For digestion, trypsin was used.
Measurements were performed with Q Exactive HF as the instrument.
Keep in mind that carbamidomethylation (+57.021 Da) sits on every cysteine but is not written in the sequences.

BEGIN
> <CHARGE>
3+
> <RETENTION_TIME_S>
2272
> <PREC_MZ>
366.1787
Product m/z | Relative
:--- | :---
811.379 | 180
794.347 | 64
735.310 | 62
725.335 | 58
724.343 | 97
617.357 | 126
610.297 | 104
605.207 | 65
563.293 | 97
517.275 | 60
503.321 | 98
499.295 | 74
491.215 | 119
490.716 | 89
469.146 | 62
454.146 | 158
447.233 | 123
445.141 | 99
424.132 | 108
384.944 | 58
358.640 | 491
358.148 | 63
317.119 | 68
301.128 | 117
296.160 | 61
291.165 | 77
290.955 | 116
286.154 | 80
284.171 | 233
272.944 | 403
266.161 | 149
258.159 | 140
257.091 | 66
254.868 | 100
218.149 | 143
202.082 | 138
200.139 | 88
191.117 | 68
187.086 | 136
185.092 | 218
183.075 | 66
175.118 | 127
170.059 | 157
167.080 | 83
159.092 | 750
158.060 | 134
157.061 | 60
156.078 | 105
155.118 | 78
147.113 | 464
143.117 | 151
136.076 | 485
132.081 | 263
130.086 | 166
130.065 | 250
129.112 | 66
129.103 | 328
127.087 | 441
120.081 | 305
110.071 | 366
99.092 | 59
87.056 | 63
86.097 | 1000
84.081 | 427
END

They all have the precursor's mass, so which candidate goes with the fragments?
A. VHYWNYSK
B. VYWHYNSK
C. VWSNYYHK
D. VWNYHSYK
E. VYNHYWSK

C, namely VWSNYYHK. Matching the b and y ions to the spectrum gives 1 for A, 1 for B, 7 for C, 3 for D and 1 for E.

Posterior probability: 98%
Assigned peaks: 159.092 (imm W) | 136.076 (imm Y) | 147.113 (y1) | 84.081 (imm K-NH3) | 110.071 (imm H) | 129.103 (y1-H2O) | 284.171 (y2) | 811.379 (y6) | 130.086 (y1-NH3) | 266.161 (y2-H2O) | 258.159 (a2) | 447.233 (y3) | 610.297 (y4) | 724.343 (y5) | 490.716 (y7-NH3^2) | 286.154 (b2) | 794.347 (y6-NH3) | 87.056 (imm N)